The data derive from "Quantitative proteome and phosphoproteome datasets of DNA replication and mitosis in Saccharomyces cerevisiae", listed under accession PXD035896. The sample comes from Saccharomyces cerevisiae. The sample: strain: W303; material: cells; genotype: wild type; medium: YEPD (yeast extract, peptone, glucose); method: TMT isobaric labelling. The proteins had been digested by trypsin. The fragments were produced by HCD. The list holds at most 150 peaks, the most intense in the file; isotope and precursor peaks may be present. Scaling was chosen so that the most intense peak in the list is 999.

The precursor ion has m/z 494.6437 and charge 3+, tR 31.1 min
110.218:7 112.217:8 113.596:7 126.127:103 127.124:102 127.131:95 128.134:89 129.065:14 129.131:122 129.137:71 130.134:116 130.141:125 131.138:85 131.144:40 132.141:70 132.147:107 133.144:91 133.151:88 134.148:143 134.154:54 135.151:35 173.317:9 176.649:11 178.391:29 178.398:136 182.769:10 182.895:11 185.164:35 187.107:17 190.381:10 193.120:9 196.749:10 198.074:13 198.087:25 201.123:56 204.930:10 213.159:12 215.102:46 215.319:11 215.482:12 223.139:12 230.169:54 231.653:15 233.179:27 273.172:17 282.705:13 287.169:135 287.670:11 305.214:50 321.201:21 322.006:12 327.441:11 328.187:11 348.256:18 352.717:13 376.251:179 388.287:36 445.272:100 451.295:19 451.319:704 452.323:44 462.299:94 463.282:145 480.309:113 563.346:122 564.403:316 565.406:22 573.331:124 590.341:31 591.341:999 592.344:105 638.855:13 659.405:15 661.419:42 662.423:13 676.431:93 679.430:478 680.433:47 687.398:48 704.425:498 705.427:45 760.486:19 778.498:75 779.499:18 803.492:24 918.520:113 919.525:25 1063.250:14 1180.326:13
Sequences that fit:
1. [TMTpro]-ASQLVDLK[TMTpro] (0.99)
Molecular formula: C54[13C]14H118N12[15N]4O19; Calculated mass: 1480.9110 Da; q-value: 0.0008; Protein match: Large ribosomal subunit protein uL29A (RPL35A, P0CX84); Position in protein: 18-25; Organism: Saccharomyces cerevisiae; Observed mass: 1480.909 Da; Cleavage: one end was not made by the enzyme
Interpreted peaks: 126.13 is reporter, 127.12 is reporter, 127.13 is reporter, 128.13 is reporter, 129.13 is reporter, 129.14 is reporter, 130.13 is reporter, 130.14 is reporter, 131.14 is reporter, 131.14 is reporter, 132.14 is reporter, 132.15 is reporter, 133.14 is reporter, 133.15 is reporter, 134.15 is reporter, 134.15 is reporter, 135.15 is reporter, 185.16 is LV-CO internal, 187.11 is VD-CO internal, 213.16 is LV internal, 215.10 is VD internal, 282.71 is y2^2, 305.21 is tag ion, 328.19 is LVD internal, 348.26 is a1, 376.25 is b1, 445.27 is b2-H2O, 451.32 is y1, 452.32 is y1 isotope, 463.28 is b2, 563.35 is a3, 564.40 is y2, 565.41 is y2 isotope, 573.33 is b3-H2O, 591.34 is b3, 592.34 is b3 isotope, 661.42 is y3-H2O, 662.42 is y3-H2O isotope, 676.43 is a4, 679.43 is y3, 680.43 is y3 isotope, 687.40 is b4-NH3, 704.43 is b4, 705.43 is b4 isotope, 760.49 is y4-H2O, 778.50 is y4, 779.50 is y4 isotope, 803.49 is b5, 918.52 is b6, 919.53 is b6 isotope